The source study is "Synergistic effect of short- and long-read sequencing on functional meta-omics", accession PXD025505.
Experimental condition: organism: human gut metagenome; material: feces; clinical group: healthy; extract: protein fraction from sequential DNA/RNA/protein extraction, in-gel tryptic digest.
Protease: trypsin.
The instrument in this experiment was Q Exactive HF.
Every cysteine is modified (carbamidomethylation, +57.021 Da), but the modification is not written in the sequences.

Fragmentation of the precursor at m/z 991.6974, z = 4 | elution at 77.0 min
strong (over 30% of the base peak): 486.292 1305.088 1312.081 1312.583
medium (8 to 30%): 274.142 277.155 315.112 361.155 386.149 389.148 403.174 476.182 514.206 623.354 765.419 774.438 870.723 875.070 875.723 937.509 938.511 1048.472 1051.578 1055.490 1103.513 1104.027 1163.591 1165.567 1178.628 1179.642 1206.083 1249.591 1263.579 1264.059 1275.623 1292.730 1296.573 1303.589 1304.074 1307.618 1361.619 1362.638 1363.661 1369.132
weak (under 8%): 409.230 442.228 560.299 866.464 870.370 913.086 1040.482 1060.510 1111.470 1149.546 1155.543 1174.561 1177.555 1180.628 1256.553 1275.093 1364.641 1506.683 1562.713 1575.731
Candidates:
#1 DLCGCYSVSSVLPGCAQPWNHGE[Methyl]TFTCTAAHPELK | 30%
Ions assigned:
ion	m/z
y4	486.292
y5	623.354
y7	765.419
y8	866.464
y14	1575.731
y18++	1055.490
y22++	1263.579
y23++	1312.081
y23+++	875.070
b3	389.148
y23-NH3++	1303.589
a3	361.155
int PGC	315.112
int PGCA	386.149
int PGCAQ	514.206
y23++ iso1	1312.583